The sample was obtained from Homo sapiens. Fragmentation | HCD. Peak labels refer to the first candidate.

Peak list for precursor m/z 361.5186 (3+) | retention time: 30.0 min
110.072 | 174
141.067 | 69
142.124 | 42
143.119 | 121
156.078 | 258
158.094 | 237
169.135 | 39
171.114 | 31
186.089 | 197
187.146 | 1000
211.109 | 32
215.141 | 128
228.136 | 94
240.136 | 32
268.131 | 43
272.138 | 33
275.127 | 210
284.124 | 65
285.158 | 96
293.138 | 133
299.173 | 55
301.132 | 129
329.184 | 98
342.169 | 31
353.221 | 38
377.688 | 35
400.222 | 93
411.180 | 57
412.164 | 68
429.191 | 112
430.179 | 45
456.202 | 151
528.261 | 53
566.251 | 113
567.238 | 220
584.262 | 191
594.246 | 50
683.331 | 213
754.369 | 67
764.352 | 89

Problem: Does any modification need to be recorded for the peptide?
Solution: No, there is none to report.

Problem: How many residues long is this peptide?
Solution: Peptide length = 9 residues.

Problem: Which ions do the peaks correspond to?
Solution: 156.078 [y(1)], 293.138 [y(2)], 456.202 [y(3)], 584.262 [y(4)], 683.331 [y(5)], 342.169 [y(5)(2+)], 754.369 [y(6)], 377.688 [y(6)(2+)], 215.141 [b(2)], 329.184 [b(3)], 400.222 [b(4)], 275.127 [y(2)-18], 566.251 [y(4)-18], 567.238 [y(4)-17], 284.124 [y(4)-17(2+)], 187.146 [a(2)], 143.119 [int AV-28], 158.094 [int NA-28], 171.114 [int AV], 186.089 [int NA], 228.136 [int LN], 285.158 [int NAV], 299.173 [int LNA], 301.132 [int YH], 429.191 [int QYH], 528.261 [int VQYH], 110.072 [imm(H)]

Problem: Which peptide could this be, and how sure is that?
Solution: TLNAVQYHH
Match probability: 99%

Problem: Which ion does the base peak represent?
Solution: Assignment for m/z 187.146: a(2), i.e. the first 2 residues (TL), charge 1+, minus CO.